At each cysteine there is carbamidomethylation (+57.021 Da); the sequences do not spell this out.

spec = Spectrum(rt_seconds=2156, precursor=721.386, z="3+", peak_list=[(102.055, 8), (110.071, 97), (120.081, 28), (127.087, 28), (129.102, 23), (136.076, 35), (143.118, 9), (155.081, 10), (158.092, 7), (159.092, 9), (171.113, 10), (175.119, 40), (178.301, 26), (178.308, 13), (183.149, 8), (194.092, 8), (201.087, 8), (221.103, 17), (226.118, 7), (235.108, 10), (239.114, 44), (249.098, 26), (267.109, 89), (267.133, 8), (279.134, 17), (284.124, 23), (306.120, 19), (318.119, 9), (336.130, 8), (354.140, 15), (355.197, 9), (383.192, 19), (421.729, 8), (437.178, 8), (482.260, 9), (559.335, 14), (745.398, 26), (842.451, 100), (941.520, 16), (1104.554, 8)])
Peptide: AVK(+43.01)HLGNAGGSSVVPGEVVWR (very low, 35%)
Measured neutral mass: 2161.136 Da
Peaks accounted for: imm. E at 102.055; imm. H at 110.071; a2 at 143.118; y1-NH3 at 158.092; imm. W at 159.092; b2 at 171.113; y1 at 175.119; internal PGE at 284.124; internal VPGE at 383.192; y7++ at 421.729; internal PGEVV at 482.260; y4 at 559.335; y6 at 745.398; y7 at 842.451; y8 at 941.520; b12-H2O at 1104.554

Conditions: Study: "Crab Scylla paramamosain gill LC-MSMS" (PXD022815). This one is from Scylla paramamosain. Protease used: trypsin. Instrument = Orbitrap Fusion Lumos; fragmentation = HCD.